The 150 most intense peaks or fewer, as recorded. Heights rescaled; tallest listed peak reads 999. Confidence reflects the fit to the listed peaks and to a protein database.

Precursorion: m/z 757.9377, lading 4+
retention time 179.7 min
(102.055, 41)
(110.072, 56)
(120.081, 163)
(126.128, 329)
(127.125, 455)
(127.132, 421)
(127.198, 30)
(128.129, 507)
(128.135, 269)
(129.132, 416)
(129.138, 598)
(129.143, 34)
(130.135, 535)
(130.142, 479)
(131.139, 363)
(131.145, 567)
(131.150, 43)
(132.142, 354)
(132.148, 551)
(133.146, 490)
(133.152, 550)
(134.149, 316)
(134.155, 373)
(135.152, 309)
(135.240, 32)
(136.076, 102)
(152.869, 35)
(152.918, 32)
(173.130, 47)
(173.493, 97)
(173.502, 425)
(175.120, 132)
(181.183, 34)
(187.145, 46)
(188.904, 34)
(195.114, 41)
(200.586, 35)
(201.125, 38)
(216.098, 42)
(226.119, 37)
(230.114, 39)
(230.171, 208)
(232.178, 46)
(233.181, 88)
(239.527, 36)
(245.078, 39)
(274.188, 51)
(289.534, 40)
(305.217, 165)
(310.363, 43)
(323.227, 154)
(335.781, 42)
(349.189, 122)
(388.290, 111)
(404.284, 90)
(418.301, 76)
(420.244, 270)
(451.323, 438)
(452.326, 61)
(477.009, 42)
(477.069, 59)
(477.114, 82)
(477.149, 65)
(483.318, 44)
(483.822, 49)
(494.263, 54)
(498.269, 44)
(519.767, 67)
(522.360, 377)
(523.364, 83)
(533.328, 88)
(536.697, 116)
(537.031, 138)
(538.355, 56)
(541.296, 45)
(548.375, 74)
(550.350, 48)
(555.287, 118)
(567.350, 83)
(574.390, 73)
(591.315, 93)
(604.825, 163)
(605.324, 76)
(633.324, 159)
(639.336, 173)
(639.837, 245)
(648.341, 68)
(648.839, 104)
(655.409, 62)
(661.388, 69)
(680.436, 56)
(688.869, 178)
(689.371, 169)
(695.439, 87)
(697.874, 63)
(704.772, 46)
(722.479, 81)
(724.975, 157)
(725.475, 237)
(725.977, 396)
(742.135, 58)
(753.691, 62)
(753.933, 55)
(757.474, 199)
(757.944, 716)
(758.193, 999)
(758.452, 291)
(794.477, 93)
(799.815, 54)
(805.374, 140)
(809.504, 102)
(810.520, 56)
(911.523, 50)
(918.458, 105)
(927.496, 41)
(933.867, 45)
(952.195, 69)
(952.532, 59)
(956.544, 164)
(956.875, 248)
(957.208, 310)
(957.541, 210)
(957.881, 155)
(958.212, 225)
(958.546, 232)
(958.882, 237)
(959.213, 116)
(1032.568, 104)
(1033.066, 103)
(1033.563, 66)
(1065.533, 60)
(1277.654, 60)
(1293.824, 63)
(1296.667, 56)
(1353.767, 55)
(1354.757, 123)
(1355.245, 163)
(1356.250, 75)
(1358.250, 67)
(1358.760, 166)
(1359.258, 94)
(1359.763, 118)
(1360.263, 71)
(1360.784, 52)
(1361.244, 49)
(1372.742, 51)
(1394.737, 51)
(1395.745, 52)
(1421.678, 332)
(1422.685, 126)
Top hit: [TMTpro]-N[Deamidated]LK[TMTpro]PIK[TMTpro]PMQFLGDEETVR [0.99]
Modifications: a TMTpro tag on the N-terminus, deamidation on N1, a TMTpro tag on K3 and a TMTpro tag on K6; Elemental formula: C118[13C]21H229N27[15N]6O38S; Monoisotopic mass: 3027.7249 Da; Mass error: -1.0 ppm; Intensity explained: 53%; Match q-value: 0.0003; Protein: Phosphoglycerate mutase 1 (Pgam1, Q9DBJ1); Location: 223-240; Order not fixed by the main ion series: P4-I5, P7-Q9, G12-D13, E14-T16
Annotated peaks: 175.120 y(1) +R | 274.188 y(2) +V | 633.324 y(5) +EET | 805.374 y(7) +GD | 918.458 y(8) +L | 1065.533 y(9) +F | 1421.678 y(12) +PMQ | 927.496 y(13)++ +K[TMTpro] | 1032.568 y(15)++ +PI | 420.244 b(1) +[TMTpro]-N[Deamidated] | 533.328 b(2) +L | 483.318 b(3)++ +K[TMTpro] | 536.697 b(6)+++ +PIK[TMTpro] | 655.409 b(9)+++ +PMQ | 742.135 b(11)+++ +FL | 753.691 precursor-NH3++++ | 757.944 precursor++++ | 102.055 imm. E | 120.081 imm. F | 305.217 tag ion | 126.128 reporter | 127.125 reporter | 127.132 reporter | 128.129 reporter | 128.135 reporter | 129.132 reporter | 129.138 reporter | 129.143 reporter | 130.135 reporter | 130.142 reporter | 131.139 reporter | 131.145 reporter | 131.150 reporter | 132.142 reporter | 132.148 reporter | 133.146 reporter | 133.152 reporter | 134.149 reporter | 134.155 reporter | 135.152 reporter | 483.822 b(3)++ M+1 | 537.031 b(6)+++ M+1 | 758.193 precursor++++ M+1 | 1033.066 y(15)++ M+1 | 1033.563 y(15)++ M+2 | 1422.685 y(12) M+1

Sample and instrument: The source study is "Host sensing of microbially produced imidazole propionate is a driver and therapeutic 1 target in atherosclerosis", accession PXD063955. The biological source of the sample is Mus musculus. Proteolysis was carried out with trypsin. The instrument in this experiment was Orbitrap Fusion; ions were fragmented by HCD.